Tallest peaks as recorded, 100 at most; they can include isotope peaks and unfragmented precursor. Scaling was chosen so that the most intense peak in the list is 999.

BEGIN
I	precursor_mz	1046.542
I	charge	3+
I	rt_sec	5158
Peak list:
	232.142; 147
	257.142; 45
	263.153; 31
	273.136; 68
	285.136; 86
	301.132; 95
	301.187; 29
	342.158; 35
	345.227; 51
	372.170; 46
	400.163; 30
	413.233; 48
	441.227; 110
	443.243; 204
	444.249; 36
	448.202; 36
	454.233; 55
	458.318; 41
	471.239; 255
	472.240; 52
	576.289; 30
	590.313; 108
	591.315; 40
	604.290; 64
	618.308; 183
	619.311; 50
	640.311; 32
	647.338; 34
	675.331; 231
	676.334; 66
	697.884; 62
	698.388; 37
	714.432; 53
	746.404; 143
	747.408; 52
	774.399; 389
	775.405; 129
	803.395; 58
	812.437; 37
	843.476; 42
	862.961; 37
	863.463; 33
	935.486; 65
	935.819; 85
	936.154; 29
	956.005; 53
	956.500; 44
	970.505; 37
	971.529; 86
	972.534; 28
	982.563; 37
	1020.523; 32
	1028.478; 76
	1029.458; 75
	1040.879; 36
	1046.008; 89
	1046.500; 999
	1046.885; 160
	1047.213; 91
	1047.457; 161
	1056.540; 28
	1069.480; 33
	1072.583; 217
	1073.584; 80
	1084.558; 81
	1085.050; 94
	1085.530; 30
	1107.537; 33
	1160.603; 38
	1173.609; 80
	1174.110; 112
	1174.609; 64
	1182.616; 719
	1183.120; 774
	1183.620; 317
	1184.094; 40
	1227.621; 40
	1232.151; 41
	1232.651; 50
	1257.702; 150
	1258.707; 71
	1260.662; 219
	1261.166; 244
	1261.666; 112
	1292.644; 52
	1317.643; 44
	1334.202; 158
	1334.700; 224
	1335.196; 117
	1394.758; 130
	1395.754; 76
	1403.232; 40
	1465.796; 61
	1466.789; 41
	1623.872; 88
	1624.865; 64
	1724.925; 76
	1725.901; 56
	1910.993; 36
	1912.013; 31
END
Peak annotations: 232.142 [y2], 345.227 [y3], 714.432 [y6], 843.476 [y7], 971.529 [y8], 1072.583 [y9], 1257.702 [y10], 1394.758 [y11], 697.884 [y11^2], 1465.796 [y12], 1623.872 [y14], 812.437 [y14^2], 1724.925 [y15], 862.961 [y15^2], 1910.993 [y16], 956.005 [y16^2], 1020.523 [y17^2], 1084.558 [y19^2], 1182.616 [y21^2], 1232.151 [y22^2], 1260.662 [y23^2], 1334.202 [y24^2], 935.486 [y25^3], 471.239 [b4], 618.308 [b5], 675.331 [b6], 774.399 [b7], 1227.621 [b12], 413.233 [y7-H2O^2], 1173.609 [y21-H2O^2], 443.243 [a4], 590.313 [a5], 647.338 [a6], 746.404 [a7], 257.142 [int. HF-CO], 273.136 [int. YH-CO], 285.136 [int. HF], 301.132 [int. YH], 342.158 [int. HFG], 372.170 [int. AYH], 441.227 [int. HFGV], 448.202 [int. YHF], 454.233 [int. PVGAE], 640.311 [int. PVGAEW], 444.249 [a4 13C], 472.240 [b4 13C], 591.315 [a5 13C], 619.311 [b5 13C], 676.334 [b6 13C], 698.388 [y11^2 13C], 747.408 [a7 13C], 775.405 [b7 13C], 863.463 [y15^2 13C], 935.819 [y25^3 13C], 936.154 [y25^3 13C2], 956.500 [y16^2 13C], 972.534 [y8 13C], 1073.584 [y9 13C], 1174.110 [y21-H2O^2 13C], 1174.609 [y21-H2O^2 13C2], 1183.120 [y21^2 13C], 1183.620 [y21^2 13C2], 1232.651 [y22^2 13C], 1258.707 [y10 13C], 1261.166 [y23^2 13C], 1261.666 [y23^2 13C2], 1334.700 [y24^2 13C], 1335.196 [y24^2 13C2], 1395.754 [y11 13C], 1466.789 [y12 13C], 1624.865 [y14 13C]
Call: VAYHFGVPVGAEWTGTAHK(+57.02)TQEQQLIGR (90%)
Modified residues: carbamidomethylation on K19; Molecular formula: C141H213N41O41; Theoretical neutral mass: 3136.5843 Da; Intensity explained: 76%; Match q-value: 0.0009; Order not shown by the fragments: V1-Y3, P8-V9, G10-A11, G15-T16, Q23-L25, G27-R28

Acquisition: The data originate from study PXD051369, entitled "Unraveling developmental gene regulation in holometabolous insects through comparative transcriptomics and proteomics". Taxonomy: Bombyx mori. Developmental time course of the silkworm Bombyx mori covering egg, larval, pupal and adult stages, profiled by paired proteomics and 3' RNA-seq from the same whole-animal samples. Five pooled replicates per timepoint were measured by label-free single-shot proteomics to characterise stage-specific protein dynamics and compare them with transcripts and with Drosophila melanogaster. Conditions of this sample: material: whole animal; time: egg, freshly laid (white); stage: egg. The protease here was trypsin. Instrument: Orbitrap Exploris 480, HCD.